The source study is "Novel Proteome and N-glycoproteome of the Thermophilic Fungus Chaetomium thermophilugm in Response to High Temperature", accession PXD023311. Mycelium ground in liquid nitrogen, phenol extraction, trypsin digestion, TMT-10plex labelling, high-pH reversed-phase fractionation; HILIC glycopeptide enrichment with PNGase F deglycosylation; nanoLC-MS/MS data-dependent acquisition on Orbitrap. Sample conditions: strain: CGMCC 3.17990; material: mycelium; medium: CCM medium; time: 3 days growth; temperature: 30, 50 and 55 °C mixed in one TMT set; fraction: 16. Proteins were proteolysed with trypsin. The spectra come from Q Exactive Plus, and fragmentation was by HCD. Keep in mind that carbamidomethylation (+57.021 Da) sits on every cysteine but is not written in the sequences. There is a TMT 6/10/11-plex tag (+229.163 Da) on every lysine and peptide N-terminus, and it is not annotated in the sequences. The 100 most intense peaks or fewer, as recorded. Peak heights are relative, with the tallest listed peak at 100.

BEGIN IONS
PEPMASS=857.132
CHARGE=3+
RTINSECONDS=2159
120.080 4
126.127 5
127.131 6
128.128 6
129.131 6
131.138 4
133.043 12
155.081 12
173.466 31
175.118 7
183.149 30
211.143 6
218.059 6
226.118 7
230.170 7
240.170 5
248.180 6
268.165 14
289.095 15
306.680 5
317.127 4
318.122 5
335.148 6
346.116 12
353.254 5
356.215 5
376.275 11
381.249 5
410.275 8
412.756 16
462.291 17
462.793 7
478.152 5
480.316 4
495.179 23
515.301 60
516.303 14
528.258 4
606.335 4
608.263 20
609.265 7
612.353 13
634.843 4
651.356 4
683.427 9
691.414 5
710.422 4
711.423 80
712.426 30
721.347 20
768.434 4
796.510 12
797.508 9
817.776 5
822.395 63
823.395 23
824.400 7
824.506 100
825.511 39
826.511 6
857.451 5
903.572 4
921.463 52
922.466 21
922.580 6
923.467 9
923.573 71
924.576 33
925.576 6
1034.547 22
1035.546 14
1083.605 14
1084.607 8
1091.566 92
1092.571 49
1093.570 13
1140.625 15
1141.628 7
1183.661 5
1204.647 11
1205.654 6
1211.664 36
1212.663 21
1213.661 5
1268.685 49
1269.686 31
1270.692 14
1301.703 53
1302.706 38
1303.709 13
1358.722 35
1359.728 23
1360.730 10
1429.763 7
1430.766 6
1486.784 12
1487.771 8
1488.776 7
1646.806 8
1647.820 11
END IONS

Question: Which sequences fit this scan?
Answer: LGDPVLVCGAGPIGLVTLLCCR
Conf.: 99%

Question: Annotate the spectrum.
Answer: 824.506 b6 | 1091.566 y9 | 711.423 b5 | 923.573 b7 | 822.395 y6 | 515.301 b3 | 1301.703 y11 | 921.463 y7 | 1268.685 b11 | 1092.571 y9 13C | 825.511 b6 13C | 1302.706 y11 13C | 1211.664 b10 | 1358.722 y12 | 924.576 b7 13C | 1269.686 b11 13C | 712.426 b5 13C | 183.149 PI-CO internal | 495.179 y3 | 1359.728 y12 13C | 823.395 y6 13C | 1034.547 y8 | 1212.663 b10 13C | 922.466 y7 13C | 608.263 y4 | 721.347 y5 | 1140.625 b9 | 289.095 CGA internal | 516.303 b3 13C | 1083.605 b8 | 268.165 GPI internal | 1035.546 y8 13C | 1270.692 b11 13C2 | 1093.570 y9 13C2 | 612.353 b4 | 1303.709 y11 13C2 | 346.116 CGAG internal | 155.081 GP internal | 796.510 a6 | 1486.784 y14 | 133.043 imm. C(cam) | 1647.820 y15 13C | 1204.647 y10 | 1360.730 y12 13C2 | 683.427 a5 | 923.467 y7 13C2 | 797.508 a6 13C | 1646.806 y15 | 1084.607 b8 13C | 1429.763 y13 | 175.118 y1 | 609.265 y4 13C | 824.400 y6 13C2 | 226.118 AGP internal | 1141.628 b9 13C | 230.170 tag ion | 211.143 PI internal | 1430.766 y13 13C | 925.576 b7 13C2 | 1205.654 y10 13C | 218.059 CG internal | 826.511 b6 13C2 | 335.148 y2 | 128.128 reporter ion | 127.131 reporter ion | 129.131 reporter ion | 478.152 y3-NH3 | 381.249 PIGL internal | 1183.661 a10 | 318.122 y2-NH3 | 1213.661 b10 13C2 | 126.127 reporter ion | 651.356 y11^2+ | 131.138 reporter ion | 317.127 VCG internal | 480.316 PIGLV internal

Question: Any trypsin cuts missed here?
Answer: Zero.

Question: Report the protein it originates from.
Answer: L-arabinitol 4-dehydrogenase (CTHT_0058340, G0SCT3, Chaetomium thermophilum), residues 195 to 216.

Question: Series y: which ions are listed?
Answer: y1, y2, y3, y4, y5, y6, y7, y8, y9, y10, y11, y12, y13, y14 and y15.

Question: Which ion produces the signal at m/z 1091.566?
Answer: m/z: 1091.566 | Ion: y9 | Description: the last 9 residues (GLVTLLCCR), charge 1+